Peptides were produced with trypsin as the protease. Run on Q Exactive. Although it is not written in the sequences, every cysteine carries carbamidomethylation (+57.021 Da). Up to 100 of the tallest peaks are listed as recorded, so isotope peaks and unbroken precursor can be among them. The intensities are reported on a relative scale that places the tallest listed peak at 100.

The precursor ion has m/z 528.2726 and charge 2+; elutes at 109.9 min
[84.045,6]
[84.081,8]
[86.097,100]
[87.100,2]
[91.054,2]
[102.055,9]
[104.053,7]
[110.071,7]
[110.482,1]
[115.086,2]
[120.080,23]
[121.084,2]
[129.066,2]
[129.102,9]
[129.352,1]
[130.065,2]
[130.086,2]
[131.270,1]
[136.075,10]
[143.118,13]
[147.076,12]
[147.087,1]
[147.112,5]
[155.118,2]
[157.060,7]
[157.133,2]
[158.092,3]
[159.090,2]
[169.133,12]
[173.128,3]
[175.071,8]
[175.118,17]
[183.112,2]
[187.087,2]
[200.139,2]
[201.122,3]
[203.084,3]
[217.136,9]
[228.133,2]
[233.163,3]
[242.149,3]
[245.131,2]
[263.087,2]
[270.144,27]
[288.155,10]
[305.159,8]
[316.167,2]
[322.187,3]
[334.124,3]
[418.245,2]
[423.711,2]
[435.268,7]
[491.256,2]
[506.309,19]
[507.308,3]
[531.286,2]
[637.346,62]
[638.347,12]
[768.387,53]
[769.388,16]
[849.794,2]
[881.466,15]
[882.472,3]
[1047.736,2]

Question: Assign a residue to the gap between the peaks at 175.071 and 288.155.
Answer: gap=113.084; residue=leucine or isoleucine (L/I); residue mass=113.084

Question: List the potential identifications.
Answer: {"SSLMMALFR": "99%"}

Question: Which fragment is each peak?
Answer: 86.097 imm L/I; 637.346 y5; 768.387 y6; 270.144 b3-H2O; 120.080 imm F; 506.309 y4; 175.118 y1; 769.388 y6 isotope; 881.466 y7; 147.076 a2; 638.347 y5 isotope; 288.155 b3; 217.136 int LM-CO; 305.159 y2-NH3; 175.071 b2; 157.060 b2-H2O; 435.268 y3; 104.053 imm M; 173.128 int SL-CO; 334.124 int MMA; 507.308 y4 isotope; 158.092 y1-NH3; 882.472 y7 isotope; 203.084 int MA; 201.122 int SL; 322.187 y2; 245.131 int LM; 263.087 int MM; 418.245 y3-NH3; 121.084 imm F isotope; 87.100 imm L/I isotope; 316.167 int MAL; 183.112 int SL-H2O

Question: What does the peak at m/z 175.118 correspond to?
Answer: m/z 175.118 = y1; the last residue (R), charge 1+.

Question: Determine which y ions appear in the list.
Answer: y1, y2, y3, y4, y5, y6 and y7.

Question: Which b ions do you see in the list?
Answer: b2 and b3.